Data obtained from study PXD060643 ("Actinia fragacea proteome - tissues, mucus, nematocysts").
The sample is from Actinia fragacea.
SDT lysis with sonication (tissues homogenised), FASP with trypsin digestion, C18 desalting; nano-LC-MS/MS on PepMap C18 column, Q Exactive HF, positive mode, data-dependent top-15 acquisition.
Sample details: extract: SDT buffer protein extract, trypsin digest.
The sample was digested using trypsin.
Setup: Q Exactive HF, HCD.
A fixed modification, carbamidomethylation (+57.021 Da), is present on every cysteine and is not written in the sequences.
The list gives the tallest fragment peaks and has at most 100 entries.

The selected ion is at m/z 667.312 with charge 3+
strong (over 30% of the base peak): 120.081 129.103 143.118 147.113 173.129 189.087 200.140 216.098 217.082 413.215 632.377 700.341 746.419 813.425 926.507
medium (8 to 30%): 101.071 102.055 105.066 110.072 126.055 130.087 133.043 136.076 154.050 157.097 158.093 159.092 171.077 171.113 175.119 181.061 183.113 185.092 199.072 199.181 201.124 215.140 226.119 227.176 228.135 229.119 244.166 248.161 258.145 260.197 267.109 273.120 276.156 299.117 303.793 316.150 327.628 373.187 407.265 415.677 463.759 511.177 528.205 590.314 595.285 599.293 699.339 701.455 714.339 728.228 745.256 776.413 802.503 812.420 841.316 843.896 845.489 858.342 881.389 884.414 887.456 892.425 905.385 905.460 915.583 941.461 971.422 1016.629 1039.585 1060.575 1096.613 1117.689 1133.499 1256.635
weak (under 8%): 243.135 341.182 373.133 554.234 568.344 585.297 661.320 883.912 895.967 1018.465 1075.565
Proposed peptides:
#1 SEPSDNNCGILLTWHEK (prob. 0.99)
Modifications: only the fixed ones
Chemical formula: C85H130N24O30S
Monoisotopic mass: 1998.9105 Da
Matched intensity: 38%
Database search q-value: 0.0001
From protein: Actin-related protein 2/3 complex subunit 5 (LOC116303499, A0A6P8IPW5)
Location: 113-129
Cleavage: one end was not made by the enzyme
Peak assignments:
147.113: y1
276.156: y2
413.215: y3
599.293: y4
700.341: y5
813.425: y6
926.507: y7
463.759: y7^2
1039.585: y8
1096.613: y9
1256.635: y10
843.896: y14^2
892.425: y15^2
595.285: y15^3
217.082: b2
129.103: y1-H2O
130.087: y1-NH3
258.145: y2-H2O
883.912: y15-NH3^2
199.072: b2-H2O
189.087: a2
528.205: PSDNN internal
554.234: TWHE internal
102.055: imm E
110.072: imm H
133.043: imm C(cam)
159.092: imm W
884.414: y15-NH3^2+i